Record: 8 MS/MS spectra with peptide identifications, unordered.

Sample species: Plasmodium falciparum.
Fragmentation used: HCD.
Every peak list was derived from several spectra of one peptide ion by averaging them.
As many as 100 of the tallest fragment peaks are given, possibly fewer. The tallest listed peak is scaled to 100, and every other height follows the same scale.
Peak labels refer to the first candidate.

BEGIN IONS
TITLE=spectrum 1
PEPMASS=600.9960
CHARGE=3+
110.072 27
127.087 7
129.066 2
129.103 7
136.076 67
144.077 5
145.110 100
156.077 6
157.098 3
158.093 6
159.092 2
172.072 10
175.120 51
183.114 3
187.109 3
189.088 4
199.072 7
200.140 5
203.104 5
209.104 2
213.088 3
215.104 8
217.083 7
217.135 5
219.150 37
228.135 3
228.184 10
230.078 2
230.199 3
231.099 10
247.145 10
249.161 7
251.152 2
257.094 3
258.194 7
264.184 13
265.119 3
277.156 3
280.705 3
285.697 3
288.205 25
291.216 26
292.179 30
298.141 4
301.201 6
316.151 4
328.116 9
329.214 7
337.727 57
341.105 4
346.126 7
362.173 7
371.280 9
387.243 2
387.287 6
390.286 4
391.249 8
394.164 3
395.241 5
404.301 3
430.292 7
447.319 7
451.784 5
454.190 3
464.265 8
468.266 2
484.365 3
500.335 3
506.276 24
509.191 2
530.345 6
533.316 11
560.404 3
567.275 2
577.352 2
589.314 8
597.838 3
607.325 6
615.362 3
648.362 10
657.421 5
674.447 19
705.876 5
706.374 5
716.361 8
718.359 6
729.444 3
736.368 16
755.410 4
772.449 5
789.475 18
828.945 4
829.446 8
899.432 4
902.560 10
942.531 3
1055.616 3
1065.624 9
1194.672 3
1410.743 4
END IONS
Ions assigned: Imm-Y at 136.076; whole tag at 145.110; y1-NH3 at 158.093; y1 at 175.120; internal VD-CO at 187.109; internal DT-CO at 189.088; internal DT-H2O at 199.072; internal NI-CO at 200.140; internal TE-CO at 203.104; internal TE-H2O at 213.088; internal VD at 215.104; internal DT at 217.083; internal NI at 228.135; internal DN at 230.078; internal TE at 231.099; internal YI-CO at 249.161; a1 at 264.184; internal YI at 277.156; y3 2+ at 280.705; b1 at 292.179; internal VDT-H2O at 298.141; internal VDT at 316.151; internal DTE-H2O at 328.116; y4-NH3 2+ at 329.214; y4 2+ at 337.727; internal DTE at 346.126; b2 at 391.249; internal TEY at 394.164; y5 2+ at 395.241; y2-NH3 at 430.292; y2 at 447.319; y6 2+ at 451.784; internal NIK[+144.1021] at 500.335; b3 at 506.276; internal DTEY at 509.191; y7 2+ at 533.316; y3 at 560.404; b4-H2O at 589.314; y8 2+ at 597.838; b4 at 607.325; internal DNIK[+144.1021] at 615.362; y9 2+ at 648.362; y4-NH3 at 657.421; y4 at 674.447; y10 2+ at 705.876; y10 2+ isotope at 706.374; b5-H2O at 718.359; b5 at 736.368; y11 2+ at 755.410; y5-NH3 at 772.449; y5 at 789.475; b6 at 899.432; y6 at 902.560; y7 at 1065.624; y8 at 1194.672; y10 at 1410.743
Interpretation: [+144.1021]-FVDTEYIDNIK[+144.1021]R
Probability correct: 0.99
Mods: an iTRAQ 4-plex tag on the N-terminus and an iTRAQ 4-plex tag on K11; Residues the ladder does not order: none

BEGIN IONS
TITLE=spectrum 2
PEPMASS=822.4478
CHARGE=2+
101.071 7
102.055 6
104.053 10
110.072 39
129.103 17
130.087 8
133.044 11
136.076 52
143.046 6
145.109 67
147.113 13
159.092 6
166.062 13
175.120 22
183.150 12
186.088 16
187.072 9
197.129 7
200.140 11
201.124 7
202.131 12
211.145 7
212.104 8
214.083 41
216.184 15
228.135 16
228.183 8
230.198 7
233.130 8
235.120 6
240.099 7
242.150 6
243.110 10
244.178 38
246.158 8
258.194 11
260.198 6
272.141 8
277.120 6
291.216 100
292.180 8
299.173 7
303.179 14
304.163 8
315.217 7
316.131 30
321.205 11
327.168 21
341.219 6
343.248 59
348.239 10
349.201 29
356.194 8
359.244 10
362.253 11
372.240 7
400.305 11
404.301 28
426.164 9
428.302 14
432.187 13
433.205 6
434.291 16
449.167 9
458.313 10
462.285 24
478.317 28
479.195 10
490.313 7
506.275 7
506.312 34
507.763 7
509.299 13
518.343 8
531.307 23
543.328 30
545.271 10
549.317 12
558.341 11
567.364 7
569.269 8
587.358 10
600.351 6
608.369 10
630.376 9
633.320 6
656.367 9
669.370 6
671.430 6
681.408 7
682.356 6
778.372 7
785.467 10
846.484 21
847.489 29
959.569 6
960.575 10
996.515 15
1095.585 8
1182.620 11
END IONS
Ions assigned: Imm-E at 102.055; Imm-Y at 136.076; whole tag at 145.109; b1 at 202.131; y1 at 291.216; a2 at 321.205; b2 at 349.201; y2 at 404.301; a3 at 434.291; b3 at 462.285; b4-H2O at 531.307; b4 at 549.317; y3 at 567.364; b5-H2O at 630.376; y4 at 681.408; y7 at 996.515; y8 at 1095.585; y9 at 1182.620
Interpretation: [+144.1021]-GFLSVGEENYLK[+144.1021]
Probability correct: 0.99
Mods: an iTRAQ 4-plex tag on the N-terminus and an iTRAQ 4-plex tag on K12; Residues the ladder does not order: G6-E8

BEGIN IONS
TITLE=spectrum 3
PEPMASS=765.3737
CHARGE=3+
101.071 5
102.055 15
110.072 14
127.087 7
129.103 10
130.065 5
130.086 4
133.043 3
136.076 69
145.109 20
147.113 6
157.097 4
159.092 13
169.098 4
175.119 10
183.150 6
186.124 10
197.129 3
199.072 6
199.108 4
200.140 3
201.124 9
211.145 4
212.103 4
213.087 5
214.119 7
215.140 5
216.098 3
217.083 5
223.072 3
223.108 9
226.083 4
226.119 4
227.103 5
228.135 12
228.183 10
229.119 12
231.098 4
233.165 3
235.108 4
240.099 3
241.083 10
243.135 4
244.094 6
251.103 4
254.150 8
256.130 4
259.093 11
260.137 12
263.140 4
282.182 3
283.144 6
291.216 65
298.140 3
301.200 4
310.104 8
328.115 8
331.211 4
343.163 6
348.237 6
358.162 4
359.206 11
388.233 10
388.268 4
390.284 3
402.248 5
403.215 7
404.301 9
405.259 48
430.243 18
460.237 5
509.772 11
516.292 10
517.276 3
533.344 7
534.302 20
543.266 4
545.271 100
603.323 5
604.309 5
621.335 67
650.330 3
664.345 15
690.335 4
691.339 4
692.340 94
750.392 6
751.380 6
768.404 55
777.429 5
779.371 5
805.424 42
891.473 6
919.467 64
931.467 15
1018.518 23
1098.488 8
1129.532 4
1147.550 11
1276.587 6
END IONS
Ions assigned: Imm-E at 102.055; Imm-Y at 136.076; whole tag at 145.109; internal NV-CO at 186.124; internal ES-H2O at 199.072; internal LN-CO at 200.140; internal VE-CO at 201.124; internal NV at 214.119; internal EN-CO at 216.098; internal ES at 217.083; internal SY-CO at 223.108; internal EN-H2O at 226.083; internal LN at 228.135; internal VE at 229.119; internal EE-CO at 231.098; internal FS at 235.108; internal EE-H2O at 241.083; internal EN at 244.094; internal SY at 251.103; internal EE at 259.093; b1 at 260.137; y1 at 291.216; a2 at 331.211; internal NVE at 343.163; internal VEE at 358.162; b2 at 359.206; y2-NH3 at 388.233; a3 at 402.248; y2 at 405.259; b3 at 430.243; y3-H2O at 516.292; y3-NH3 at 517.276; y3 at 534.302; b4 at 545.271; y4-H2O at 603.323; y4-NH3 at 604.309; y4 at 621.335; a5 at 664.345; b5 at 692.340; y5-H2O at 750.392; y5-NH3 at 751.380; y5 at 768.404; a6 at 777.429; b6 at 805.424; a7 at 891.473; b7 at 919.467; y6 at 931.467; parent 2+ at 1147.550
Interpretation: [+144.1021]-DVADFLNVEESYFSENK[+144.1021]
Probability correct: 0.99
Mods: an iTRAQ 4-plex tag on the N-terminus and an iTRAQ 4-plex tag on K17; Residues the ladder does not order: V8-S11

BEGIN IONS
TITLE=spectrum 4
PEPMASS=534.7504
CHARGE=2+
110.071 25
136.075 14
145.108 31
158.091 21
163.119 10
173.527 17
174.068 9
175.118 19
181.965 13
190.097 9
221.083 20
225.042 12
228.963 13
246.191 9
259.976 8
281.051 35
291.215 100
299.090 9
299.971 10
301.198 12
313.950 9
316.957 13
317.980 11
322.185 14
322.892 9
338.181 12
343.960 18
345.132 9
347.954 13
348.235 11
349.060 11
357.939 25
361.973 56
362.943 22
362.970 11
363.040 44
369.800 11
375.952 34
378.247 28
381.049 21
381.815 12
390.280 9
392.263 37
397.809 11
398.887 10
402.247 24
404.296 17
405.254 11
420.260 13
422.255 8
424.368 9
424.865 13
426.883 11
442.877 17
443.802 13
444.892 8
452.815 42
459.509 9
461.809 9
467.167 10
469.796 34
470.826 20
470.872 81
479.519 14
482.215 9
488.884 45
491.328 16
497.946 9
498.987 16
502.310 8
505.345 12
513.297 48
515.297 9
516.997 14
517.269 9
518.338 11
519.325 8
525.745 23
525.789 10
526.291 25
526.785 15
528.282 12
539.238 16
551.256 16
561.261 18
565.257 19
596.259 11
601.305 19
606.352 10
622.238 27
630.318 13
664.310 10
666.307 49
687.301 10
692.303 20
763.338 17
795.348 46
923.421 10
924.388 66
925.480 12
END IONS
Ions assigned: whole tag at 145.108; y1-NH3 at 158.091; y1 at 175.118; parent-H2O 2+ at 525.745; b4 at 561.261; y5 at 565.257; a5 at 664.310; y6 at 666.307; b5 at 692.303; b6 at 763.338; y7 at 795.348
Interpretation: [+144.1021]-EETGMAMR
Probability correct: 0.90
Mods: an iTRAQ 4-plex tag on the N-terminus; Residues the ladder does not order: none

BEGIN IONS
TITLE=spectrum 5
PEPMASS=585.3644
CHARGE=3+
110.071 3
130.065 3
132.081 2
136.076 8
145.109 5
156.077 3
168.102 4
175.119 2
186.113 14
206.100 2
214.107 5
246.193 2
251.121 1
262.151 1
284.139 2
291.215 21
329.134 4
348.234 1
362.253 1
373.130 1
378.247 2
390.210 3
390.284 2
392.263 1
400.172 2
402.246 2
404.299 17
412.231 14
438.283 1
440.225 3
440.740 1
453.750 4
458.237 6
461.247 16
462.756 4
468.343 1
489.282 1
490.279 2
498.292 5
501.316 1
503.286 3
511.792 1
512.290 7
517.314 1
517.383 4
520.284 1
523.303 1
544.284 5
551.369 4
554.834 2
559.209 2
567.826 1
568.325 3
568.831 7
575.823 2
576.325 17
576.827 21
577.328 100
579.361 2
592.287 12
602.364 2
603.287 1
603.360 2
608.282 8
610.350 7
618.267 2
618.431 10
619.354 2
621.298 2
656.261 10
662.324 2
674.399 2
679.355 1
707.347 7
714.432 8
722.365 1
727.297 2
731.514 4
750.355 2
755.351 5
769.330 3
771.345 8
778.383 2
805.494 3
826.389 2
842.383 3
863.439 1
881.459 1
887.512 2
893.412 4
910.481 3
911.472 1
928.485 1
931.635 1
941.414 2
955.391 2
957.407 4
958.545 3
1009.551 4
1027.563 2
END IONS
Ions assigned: whole tag at 145.109; y1 at 291.215; y2 at 404.299; b5 2+ at 412.231; b6-H2O 2+ at 453.750; b6 2+ at 462.756; internal K[+144.1021]DT at 489.282; b7-H2O 2+ at 503.286; b7 2+ at 512.290; y3 at 517.383; b8 2+ at 568.831; parent-H2O 3+ at 579.361; b9-H2O 2+ at 610.350; y4 at 618.431; b9 2+ at 619.354; y5 at 731.514; y7 at 931.635
Interpretation: [+144.1021]-GFSK[+144.1021]DTVITILK[+144.1021]
Probability correct: 0.99
Mods: an iTRAQ 4-plex tag on the N-terminus, an iTRAQ 4-plex tag on K4 and an iTRAQ 4-plex tag on K12; Residues the ladder does not order: G1-D5

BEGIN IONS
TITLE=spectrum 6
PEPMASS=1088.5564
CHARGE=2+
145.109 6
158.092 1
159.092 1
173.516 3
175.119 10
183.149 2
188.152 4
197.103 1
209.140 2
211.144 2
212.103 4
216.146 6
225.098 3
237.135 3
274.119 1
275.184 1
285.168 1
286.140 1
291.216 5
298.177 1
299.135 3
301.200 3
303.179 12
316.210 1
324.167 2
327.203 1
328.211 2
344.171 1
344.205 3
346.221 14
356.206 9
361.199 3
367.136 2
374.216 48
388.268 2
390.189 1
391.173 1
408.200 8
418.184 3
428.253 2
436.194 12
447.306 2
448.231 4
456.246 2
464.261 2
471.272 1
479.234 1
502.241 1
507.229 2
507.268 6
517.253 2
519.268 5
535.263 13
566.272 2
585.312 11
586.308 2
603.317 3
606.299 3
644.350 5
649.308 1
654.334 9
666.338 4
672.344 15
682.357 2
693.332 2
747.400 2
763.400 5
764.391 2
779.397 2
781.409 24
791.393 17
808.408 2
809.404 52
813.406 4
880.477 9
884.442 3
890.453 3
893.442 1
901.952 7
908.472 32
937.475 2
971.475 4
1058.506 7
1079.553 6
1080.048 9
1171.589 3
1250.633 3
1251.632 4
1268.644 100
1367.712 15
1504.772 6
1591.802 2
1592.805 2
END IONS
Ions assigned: whole tag at 145.109; y1-NH3 at 158.092; Imm-W at 159.092; y1 at 175.119; internal PL-CO at 183.149; a1 at 188.152; internal SH-CO at 197.103; internal HV-CO at 209.140; internal PL at 211.144; internal PN at 212.103; b1 at 216.146; internal SH at 225.098; internal HV at 237.135; internal SW at 274.119; a2 at 275.184; b2-H2O at 285.168; internal PLS at 298.177; internal PNS at 299.135; b2 at 303.179; internal SHV at 324.167; y2-NH3 at 344.171; a3 at 346.221; b3-H2O at 356.206; y2 at 361.199; b3 at 374.216; internal PNSH at 436.194; y3 at 448.231; internal PLSSA at 456.246; b4 at 471.272; y4-NH3 at 502.241; y4 at 519.268; internal PNSHV at 535.263; b5 at 585.312; b5 isotope at 586.308; internal PLSSAF at 603.317; a6 at 644.350; y5-NH3 at 649.308; b6-H2O at 654.334; y5 at 666.338; b6 at 672.344; b13 2+ at 682.357; a7 at 781.409; b7-H2O at 791.393; b7 at 809.404; y6 at 813.406; a8 at 880.477; y7 at 884.442; b8-H2O at 890.453; y16-NH3 2+ at 893.442; y16 2+ at 901.952; b8 at 908.472; y17 2+ at 937.475; y8 at 971.475; y9 at 1058.506; parent-H2O 2+ at 1079.553; parent-NH3 2+ at 1080.048; y10 at 1171.589; y11-H2O at 1250.633; y11 at 1268.644; y12 at 1367.712; y13 at 1504.772; y14 at 1591.802; y14 isotope at 1592.805
Interpretation: [+144.1021]-ASAPNSHVPLSSAFFASWR
Probability correct: 0.99
Mods: an iTRAQ 4-plex tag on the N-terminus; Residues the ladder does not order: none

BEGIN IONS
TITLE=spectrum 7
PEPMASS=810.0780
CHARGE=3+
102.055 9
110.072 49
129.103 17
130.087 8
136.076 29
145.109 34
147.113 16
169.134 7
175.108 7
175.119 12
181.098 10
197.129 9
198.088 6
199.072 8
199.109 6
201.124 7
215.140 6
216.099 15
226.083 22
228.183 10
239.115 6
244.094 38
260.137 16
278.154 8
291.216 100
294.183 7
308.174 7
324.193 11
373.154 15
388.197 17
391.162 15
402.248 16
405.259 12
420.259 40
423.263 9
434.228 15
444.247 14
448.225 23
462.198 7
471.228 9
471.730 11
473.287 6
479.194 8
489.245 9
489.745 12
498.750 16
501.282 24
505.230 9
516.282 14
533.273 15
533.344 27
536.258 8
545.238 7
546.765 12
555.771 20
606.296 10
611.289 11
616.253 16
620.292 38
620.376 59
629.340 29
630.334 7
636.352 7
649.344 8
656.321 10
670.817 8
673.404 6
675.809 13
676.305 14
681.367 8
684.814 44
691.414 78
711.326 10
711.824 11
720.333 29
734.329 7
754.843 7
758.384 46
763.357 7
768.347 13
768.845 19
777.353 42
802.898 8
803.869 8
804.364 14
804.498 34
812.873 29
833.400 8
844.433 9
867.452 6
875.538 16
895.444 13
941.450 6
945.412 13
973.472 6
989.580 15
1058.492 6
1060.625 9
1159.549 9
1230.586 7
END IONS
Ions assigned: Imm-E at 102.055; Imm-H at 110.072; whole tag at 145.109; internal TN-H2O at 198.088; internal SL at 201.124; internal TN at 216.099; internal NE-H2O at 226.083; internal HT at 239.115; internal NE at 244.094; b1 at 260.137; y1 at 291.216; b2 at 388.197; y2-H2O at 402.248; y2 at 420.259; b6 2+ at 448.225; a3 at 473.287; b7-H2O 2+ at 489.745; b7 2+ at 498.750; b3 at 501.282; y3 at 533.344; b8-H2O 2+ at 546.765; b8 2+ at 555.771; b9-H2O 2+ at 611.289; b9 2+ at 620.292; y4 at 620.376; b4 at 629.340; b4 isotope at 630.334; y5-H2O at 673.404; b10-H2O 2+ at 675.809; b10-NH3 2+ at 676.305; b10 2+ at 684.814; y5 at 691.414; b11-H2O 2+ at 711.326; b11-NH3 2+ at 711.824; b11 2+ at 720.333; b5 at 758.384; b12-H2O 2+ at 768.347; b12-NH3 2+ at 768.845; b12 2+ at 777.353; b13-H2O 2+ at 803.869; b13-NH3 2+ at 804.364; y6 at 804.498; b13 2+ at 812.873; a6 at 867.452; y7 at 875.538; b6 at 895.444; y8 at 989.580; y9 at 1060.625
Interpretation: [+144.1021]-DQLQEHTNEEANALASLEK[+144.1021]
Probability correct: 0.99
Mods: an iTRAQ 4-plex tag on the N-terminus and an iTRAQ 4-plex tag on K19; Residues the ladder does not order: none

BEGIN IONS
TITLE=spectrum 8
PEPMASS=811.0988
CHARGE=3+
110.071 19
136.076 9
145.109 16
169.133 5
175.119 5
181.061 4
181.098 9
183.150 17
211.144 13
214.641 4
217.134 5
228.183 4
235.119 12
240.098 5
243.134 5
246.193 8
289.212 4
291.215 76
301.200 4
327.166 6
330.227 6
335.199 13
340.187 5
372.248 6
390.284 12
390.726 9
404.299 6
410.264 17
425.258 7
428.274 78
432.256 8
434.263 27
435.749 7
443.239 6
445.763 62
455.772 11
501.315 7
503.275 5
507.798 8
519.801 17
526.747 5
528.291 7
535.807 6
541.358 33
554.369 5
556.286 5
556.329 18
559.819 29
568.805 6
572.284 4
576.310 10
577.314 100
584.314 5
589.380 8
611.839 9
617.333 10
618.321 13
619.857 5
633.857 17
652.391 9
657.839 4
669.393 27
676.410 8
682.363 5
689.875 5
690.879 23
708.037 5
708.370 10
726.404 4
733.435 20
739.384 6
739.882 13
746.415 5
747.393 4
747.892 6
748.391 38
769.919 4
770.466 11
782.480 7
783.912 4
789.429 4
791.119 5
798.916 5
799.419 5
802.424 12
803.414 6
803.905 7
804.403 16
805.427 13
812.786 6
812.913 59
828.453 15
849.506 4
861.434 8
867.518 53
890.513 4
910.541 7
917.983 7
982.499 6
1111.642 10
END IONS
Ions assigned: whole tag at 145.109; y1 at 175.119; b2 at 372.248; y4 at 432.256; b7 2+ at 443.239; y7 2+ at 445.763; y8 2+ at 503.275; y9 2+ at 559.819; y10 2+ at 617.333; y6 at 618.321; y12-H2O 2+ at 708.370; y19 3+ at 739.384; y14 2+ at 802.424; parent-NH3 3+ at 805.427; b6 at 828.453; y7 at 890.513
Interpretation: [+144.1021]-ARPFPDGLAEDIDK[+144.1021]GEVSAR
Probability correct: 0.99
Mods: an iTRAQ 4-plex tag on the N-terminus and an iTRAQ 4-plex tag on K14; Residues the ladder does not order: P3-D6, L8-E10, G15-E16, V17-A19